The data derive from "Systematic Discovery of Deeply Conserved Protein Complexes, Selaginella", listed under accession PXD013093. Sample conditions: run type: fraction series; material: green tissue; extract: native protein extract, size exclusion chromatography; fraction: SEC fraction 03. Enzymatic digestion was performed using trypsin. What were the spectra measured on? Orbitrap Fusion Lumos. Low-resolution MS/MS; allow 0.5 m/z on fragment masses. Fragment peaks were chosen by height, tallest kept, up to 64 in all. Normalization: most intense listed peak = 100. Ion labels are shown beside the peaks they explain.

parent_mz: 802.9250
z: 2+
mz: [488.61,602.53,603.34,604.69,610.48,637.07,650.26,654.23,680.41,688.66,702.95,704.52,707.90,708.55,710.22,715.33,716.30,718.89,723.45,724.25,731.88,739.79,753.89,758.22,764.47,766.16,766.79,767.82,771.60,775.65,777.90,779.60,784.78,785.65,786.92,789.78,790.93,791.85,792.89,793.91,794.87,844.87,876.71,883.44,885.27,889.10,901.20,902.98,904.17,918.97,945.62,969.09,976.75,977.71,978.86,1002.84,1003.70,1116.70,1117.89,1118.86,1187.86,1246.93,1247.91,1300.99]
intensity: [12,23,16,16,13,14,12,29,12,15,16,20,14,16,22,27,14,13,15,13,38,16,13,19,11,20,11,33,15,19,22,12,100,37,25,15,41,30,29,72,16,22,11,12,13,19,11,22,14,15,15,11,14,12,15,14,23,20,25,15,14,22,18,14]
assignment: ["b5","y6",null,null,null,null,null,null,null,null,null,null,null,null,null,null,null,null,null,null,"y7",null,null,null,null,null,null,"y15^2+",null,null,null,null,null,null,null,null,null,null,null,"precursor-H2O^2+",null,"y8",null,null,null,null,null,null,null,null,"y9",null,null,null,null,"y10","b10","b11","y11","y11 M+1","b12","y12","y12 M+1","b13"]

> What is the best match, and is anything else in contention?
1. ASSLEDGTLELALTGK	near certain, 99%

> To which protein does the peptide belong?
Uncharacterized protein (SELMODRAFT_445079, D8SFE9), residues 915 to 930.